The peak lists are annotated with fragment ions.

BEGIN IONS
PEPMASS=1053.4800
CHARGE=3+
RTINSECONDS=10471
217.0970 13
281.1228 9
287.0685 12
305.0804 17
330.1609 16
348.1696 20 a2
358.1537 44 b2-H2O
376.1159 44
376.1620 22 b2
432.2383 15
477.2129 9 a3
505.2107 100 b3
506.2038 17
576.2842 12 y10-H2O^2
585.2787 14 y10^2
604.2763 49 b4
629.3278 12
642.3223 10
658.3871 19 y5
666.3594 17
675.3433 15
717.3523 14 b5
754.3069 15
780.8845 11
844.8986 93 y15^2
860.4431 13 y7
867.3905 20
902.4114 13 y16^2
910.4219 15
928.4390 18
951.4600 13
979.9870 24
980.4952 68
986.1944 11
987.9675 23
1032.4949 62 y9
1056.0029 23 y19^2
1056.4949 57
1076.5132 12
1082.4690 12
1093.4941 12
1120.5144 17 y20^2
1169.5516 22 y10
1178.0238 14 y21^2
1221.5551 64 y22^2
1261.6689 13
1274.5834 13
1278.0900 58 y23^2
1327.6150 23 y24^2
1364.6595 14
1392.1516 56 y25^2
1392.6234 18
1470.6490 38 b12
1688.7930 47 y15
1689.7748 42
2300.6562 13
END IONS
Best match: [+42.0106]-FWEVISDEHGIDPTGTYHGDSDLQLER (almost certain, 99%)
Monoisotopic mass: 3157.4265 Da
Mass error: -2.6 ppm
Cleavages seen: 13 of 26
Measured neutral mass: 3157.418 Da
Stretches of unproven order: F1-W2, H9-I11, P13-Y17, G19-D20, S21-D22, L23-R27

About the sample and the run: Taxonomy: Homo sapiens. Sample conditions: material: cultured cells; medium: RPMI 1640 with 10% fetal calf serum. Cleavage enzyme: trypsin. Ions fragmented via HCD.